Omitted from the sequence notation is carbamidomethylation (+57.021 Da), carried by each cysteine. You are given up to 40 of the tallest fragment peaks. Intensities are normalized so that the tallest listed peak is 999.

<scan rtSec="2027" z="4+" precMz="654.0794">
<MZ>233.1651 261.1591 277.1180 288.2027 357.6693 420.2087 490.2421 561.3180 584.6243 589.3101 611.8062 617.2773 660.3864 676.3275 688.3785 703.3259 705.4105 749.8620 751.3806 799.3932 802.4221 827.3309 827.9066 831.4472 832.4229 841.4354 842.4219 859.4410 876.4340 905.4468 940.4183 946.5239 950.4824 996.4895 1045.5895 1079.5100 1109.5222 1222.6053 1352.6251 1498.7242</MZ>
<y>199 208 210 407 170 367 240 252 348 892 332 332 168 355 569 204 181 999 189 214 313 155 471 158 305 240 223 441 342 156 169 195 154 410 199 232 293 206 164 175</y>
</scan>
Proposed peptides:
  DHLHGGPPETADIEALKNEVSDLR, 0.60
Neutral mass: 2612.288 Da
Peak identities: y(2) 288.2027 | b(6) 617.2773 | y(7) 832.4229 | b(7)++ 357.6693 | b(9) 940.4183 | y(17)++ 950.4824

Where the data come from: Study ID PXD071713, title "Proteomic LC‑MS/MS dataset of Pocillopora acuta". Derived from Pocillopora acuta. Conditions of this sample: material: whole larvae (pool of 10); time: planula larva. The digest was prepared with trypsin. Acquisition details: instrument Q Exactive HF, fragmentation HCD.